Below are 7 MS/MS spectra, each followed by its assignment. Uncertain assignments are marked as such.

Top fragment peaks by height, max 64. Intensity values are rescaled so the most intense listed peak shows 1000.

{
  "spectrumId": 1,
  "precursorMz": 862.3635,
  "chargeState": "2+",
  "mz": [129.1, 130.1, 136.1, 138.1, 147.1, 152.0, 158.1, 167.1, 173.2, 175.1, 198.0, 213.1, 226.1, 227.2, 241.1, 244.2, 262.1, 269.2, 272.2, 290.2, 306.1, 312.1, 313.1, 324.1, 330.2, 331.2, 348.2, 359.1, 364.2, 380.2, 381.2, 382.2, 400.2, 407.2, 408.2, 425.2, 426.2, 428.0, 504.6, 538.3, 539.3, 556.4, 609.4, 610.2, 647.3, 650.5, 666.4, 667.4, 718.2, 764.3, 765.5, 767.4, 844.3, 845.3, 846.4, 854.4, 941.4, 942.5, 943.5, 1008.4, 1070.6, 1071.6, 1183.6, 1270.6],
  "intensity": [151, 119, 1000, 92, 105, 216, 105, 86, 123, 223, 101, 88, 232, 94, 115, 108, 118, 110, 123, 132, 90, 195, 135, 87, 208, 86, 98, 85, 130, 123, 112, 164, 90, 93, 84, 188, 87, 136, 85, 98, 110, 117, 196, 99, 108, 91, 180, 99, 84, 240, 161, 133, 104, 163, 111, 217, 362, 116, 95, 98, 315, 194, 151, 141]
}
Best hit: AS[Phospho]QSSLESSTGPSYSR
Estimated probability: 55%
Alternatives: ASQS[Phospho]SLESSTGPSYSR (prob. 40%)
Localization is not certain.
Neutral mass: 1722.712 Da
Peak labels, taking the likeliest candidate:
136.1 immonium Y
158.1 y1-NH3
175.1 y1
244.2 y2-H2O
262.1 y2
269.2 b3-H3PO4
407.2 y3-H2O
425.2 y3
609.4 y5
610.2 y5 M+1
666.4 y6
667.4 y6 M+1
767.4 y7
854.4 y8
941.4 y9
942.5 y9 M+1
1070.6 y10
1071.6 y10 M+1
1183.6 y11
1270.6 y12

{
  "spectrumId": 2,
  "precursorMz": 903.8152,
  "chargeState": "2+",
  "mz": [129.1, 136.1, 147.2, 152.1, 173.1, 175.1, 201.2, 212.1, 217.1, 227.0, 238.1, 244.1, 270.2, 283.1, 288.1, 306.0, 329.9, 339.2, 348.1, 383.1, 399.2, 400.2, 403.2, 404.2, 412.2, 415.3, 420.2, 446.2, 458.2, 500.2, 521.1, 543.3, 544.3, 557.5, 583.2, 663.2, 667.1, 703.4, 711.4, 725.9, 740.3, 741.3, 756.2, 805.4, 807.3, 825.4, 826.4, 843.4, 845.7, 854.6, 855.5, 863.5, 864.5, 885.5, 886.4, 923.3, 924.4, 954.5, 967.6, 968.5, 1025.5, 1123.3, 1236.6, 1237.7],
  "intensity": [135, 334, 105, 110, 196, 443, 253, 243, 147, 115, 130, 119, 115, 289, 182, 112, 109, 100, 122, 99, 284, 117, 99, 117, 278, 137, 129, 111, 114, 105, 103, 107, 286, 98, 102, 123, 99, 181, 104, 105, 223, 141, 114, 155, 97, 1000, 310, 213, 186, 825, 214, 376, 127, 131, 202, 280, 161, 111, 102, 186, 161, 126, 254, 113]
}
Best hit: AESSPNAEPS[Phospho]DEGNS[Phospho]R
Estimated probability: 55%
Alternatives: AESS[Phospho]PNAEPSDEGNS[Phospho]R (prob. 40%)
Localization is not certain.
Neutral mass: 1805.616 Da
Peak labels, taking the likeliest candidate:
173.1 a2
175.1 y1
201.2 b2
244.1 y2-H3PO4
270.2 b3-H2O
288.1 b3
415.3 y4-H3PO4
544.3 y5-H3PO4
740.3 y6-NH3
854.6 prec-H3PO4^2+
923.3 y8-H3PO4
1123.3 y10-H3PO4

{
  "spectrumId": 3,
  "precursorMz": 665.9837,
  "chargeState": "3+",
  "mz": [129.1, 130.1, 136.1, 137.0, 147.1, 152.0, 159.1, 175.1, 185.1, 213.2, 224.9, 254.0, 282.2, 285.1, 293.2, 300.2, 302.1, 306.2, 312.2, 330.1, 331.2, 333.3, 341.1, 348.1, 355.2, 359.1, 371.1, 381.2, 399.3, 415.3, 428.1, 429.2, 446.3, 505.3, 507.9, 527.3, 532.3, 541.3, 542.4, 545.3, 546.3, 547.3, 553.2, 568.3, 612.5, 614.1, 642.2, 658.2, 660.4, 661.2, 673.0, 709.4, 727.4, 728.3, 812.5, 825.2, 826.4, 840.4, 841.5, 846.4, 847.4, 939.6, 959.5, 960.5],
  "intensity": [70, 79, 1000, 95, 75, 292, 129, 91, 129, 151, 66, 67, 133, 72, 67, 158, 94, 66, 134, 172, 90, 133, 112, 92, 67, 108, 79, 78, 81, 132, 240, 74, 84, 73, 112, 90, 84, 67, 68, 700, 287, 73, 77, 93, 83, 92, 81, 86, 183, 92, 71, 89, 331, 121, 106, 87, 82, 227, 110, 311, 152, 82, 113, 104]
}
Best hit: ISVGS[Phospho]DADLVIWDPDSVK
Estimated probability: 70%
Alternatives: IS[Phospho]VGSDADLVIWDPDSVK (prob. 25%)
Localization is not certain.
Neutral mass: 1994.929 Da
Peak labels, taking the likeliest candidate:
129.1 y1-H2O
130.1 y1-NH3
147.1 y1
159.1 immonium W
224.9 y4^2+
282.2 b3-H2O
300.2 b3
333.3 y3
541.3 b6-H3PO4
545.3 y5
546.3 y5 M+1
660.4 y6
661.2 y6 M+1
727.4 b8-H3PO4
728.3 b8-H3PO4 M+1
825.2 b8
846.4 y7
847.4 y7 M+1
959.5 y8

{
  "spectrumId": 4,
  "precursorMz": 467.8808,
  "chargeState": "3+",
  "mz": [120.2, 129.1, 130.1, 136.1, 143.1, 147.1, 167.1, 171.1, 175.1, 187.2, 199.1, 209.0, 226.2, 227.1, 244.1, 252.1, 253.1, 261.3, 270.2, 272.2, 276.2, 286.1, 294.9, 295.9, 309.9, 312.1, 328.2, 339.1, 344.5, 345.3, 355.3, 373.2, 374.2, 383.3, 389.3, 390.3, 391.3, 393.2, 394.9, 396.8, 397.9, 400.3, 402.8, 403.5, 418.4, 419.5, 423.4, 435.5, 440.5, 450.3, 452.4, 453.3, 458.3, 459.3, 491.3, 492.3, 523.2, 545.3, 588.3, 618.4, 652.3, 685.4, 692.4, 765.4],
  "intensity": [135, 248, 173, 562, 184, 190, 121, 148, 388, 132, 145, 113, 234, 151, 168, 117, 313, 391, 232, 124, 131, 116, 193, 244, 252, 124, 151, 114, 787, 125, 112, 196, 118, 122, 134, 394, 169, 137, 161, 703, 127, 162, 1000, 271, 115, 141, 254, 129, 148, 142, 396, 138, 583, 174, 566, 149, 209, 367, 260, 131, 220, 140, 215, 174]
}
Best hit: LRLS[Phospho]PS[Phospho]PTSQR
Estimated probability: 98%
Neutral mass: 1400.621 Da
Peak labels:
175.1 y1
270.2 b2
294.9 y5^2+
355.3 a3
373.2 y3-NH3
383.3 b3
390.3 y3
435.5 prec-H3PO4^3+
452.4 b4-H3PO4
453.3 b4-H3PO4 M+1
491.3 y4
492.3 y4 M+1
588.3 y5

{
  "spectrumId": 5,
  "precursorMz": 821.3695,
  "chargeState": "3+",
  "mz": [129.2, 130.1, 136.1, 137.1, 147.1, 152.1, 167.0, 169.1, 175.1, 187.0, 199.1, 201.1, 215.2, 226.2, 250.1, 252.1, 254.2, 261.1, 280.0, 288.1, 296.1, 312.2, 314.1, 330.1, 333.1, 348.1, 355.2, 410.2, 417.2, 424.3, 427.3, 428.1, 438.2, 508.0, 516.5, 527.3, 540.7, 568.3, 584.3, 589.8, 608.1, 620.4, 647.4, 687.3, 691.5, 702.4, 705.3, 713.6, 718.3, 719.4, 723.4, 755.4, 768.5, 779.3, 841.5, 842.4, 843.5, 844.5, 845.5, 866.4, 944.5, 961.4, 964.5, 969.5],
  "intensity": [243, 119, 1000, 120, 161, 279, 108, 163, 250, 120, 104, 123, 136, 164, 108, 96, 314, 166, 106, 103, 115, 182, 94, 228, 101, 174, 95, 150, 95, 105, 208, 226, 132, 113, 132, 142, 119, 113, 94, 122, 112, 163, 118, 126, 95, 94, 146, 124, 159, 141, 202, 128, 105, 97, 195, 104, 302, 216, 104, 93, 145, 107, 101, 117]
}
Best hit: RPS[Phospho]DENSITPSEVQQWTNHR at M+1
Estimated probability: 95%
Neutral mass: 2461.087 Da (M+1 peak)
Peak labels:
175.1 y1
226.2 a2
254.2 b2
312.2 y2
333.1 b5^2+
438.2 b4-H3PO4
527.3 y4
540.7 b9^2+ or b10-H3PO4^2+
691.5 y11^2+
779.3 b6
841.5 y6
842.4 y6 M+1
961.4 b8-H2O
969.5 y7

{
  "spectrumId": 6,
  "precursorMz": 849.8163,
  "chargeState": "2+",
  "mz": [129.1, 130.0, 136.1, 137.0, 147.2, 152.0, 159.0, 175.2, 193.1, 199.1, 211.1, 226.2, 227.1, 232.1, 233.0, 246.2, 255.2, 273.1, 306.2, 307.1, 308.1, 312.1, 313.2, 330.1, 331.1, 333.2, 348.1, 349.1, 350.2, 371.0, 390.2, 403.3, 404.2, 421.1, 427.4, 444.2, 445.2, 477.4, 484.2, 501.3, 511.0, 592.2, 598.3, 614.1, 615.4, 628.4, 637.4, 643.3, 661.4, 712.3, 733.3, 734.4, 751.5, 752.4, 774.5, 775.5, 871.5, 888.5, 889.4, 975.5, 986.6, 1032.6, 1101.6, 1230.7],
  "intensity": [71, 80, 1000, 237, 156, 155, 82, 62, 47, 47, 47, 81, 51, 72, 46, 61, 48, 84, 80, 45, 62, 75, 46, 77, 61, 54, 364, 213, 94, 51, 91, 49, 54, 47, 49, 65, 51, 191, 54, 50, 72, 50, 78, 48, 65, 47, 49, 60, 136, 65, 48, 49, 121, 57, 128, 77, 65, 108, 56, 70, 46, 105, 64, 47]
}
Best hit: TGNES[Phospho]GSNLS[Phospho]DSGSVK
Estimated probability: 90%
Neutral mass: 1697.618 Da
Peak labels:
129.1 y1-H2O
130.0 y1-NH3
147.2 y1
159.0 b2
246.2 y2
255.2 b3-H2O
273.1 b3
333.2 y3
390.2 y4
477.4 y5
592.2 y6
598.3 a6
615.4 b7-H3PO4
661.4 y7-H3PO4
774.5 y8-H3PO4
775.5 y8-H3PO4 M+1
888.5 y9-H3PO4
889.4 y9-H3PO4 M+1
975.5 y10-H3PO4
1032.6 y11-H3PO4

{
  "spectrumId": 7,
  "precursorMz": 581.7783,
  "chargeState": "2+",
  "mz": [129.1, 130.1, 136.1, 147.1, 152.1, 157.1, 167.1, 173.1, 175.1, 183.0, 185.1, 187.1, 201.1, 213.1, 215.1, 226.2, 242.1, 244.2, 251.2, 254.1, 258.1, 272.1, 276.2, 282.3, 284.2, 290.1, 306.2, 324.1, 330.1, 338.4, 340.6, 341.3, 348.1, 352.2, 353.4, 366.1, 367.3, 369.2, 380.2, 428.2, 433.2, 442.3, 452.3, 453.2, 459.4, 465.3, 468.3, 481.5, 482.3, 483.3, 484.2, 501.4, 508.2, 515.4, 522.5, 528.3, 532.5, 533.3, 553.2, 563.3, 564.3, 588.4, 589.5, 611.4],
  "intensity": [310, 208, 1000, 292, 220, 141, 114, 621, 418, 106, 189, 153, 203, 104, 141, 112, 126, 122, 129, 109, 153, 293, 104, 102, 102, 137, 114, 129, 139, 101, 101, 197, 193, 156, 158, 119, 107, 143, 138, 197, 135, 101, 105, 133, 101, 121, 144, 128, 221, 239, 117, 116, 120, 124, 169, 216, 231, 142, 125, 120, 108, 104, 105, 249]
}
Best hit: SLPSS[Phospho]PELPR
Estimated probability: 80%
Alternatives: SLPS[Phospho]SPELPR (prob. 15%)
Localization is not certain.
Neutral mass: 1161.542 Da
Peak labels, taking the likeliest candidate:
173.1 a2
175.1 y1
183.0 b2-H2O
201.1 b2
272.1 y2
611.4 y5

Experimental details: Species sampled: Mus musculus. The instrument was Orbitrap Fusion Lumos. Fragments were measured at unit resolution, so match them within 0.5 m/z.